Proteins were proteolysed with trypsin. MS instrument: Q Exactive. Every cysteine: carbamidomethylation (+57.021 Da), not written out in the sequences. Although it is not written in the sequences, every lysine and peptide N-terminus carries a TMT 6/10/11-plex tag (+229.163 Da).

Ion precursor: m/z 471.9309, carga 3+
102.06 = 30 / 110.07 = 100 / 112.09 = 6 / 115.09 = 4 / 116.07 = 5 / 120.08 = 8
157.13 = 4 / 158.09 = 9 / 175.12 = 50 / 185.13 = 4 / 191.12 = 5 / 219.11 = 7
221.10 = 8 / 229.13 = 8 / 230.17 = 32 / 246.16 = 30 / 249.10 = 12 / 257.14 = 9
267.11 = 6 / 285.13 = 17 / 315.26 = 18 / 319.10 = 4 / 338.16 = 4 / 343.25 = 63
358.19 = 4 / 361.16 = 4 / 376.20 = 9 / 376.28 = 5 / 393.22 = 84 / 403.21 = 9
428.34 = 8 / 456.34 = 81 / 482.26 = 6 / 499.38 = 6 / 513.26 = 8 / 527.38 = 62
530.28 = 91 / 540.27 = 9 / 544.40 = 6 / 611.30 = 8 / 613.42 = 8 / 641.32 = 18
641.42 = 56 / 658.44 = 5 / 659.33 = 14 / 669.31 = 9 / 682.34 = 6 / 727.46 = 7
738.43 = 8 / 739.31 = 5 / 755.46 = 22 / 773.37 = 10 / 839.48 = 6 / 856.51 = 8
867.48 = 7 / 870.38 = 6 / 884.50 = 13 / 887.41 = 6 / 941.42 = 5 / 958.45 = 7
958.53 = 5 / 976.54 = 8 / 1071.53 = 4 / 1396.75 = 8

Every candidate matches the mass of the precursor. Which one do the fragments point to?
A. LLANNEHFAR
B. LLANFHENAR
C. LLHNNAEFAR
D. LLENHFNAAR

A.

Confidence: 99%
Ion assignments:
m/z 175.12: y1
m/z 246.16: y2
m/z 393.22: y3
m/z 530.28: y4
m/z 659.33: y5
m/z 773.37: y6
m/z 887.41: y7
m/z 958.45: y8
m/z 1071.53: y9
m/z 343.25: b1
m/z 456.34: b2
m/z 527.38: b3
m/z 641.42: b4
m/z 755.46: b5
m/z 884.50: b6
m/z 158.09: y1-NH3
m/z 229.13: y2-NH3
m/z 376.20: y3-NH3
m/z 513.26: y4-NH3
m/z 641.32: y5-H2O
m/z 870.38: y7-NH3
m/z 941.42: y8-NH3
m/z 738.43: b5-NH3
m/z 867.48: b6-NH3
m/z 315.26: a1
m/z 428.34: a2
m/z 499.38: a3
m/z 613.42: a4
m/z 727.46: a5
m/z 856.51: a6
m/z 157.13: int. LA-CO
m/z 185.13: int. LA
m/z 191.12: int. FA-CO
m/z 219.11: int. FA
m/z 249.10: int. EH-H2O
m/z 257.14: int. HF-CO
m/z 267.11: int. EH
m/z 285.13: int. HF
m/z 102.06: imm. E
m/z 110.07: imm. H
m/z 112.09: imm. R-NH3
m/z 120.08: imm. F
m/z 230.17: tag ion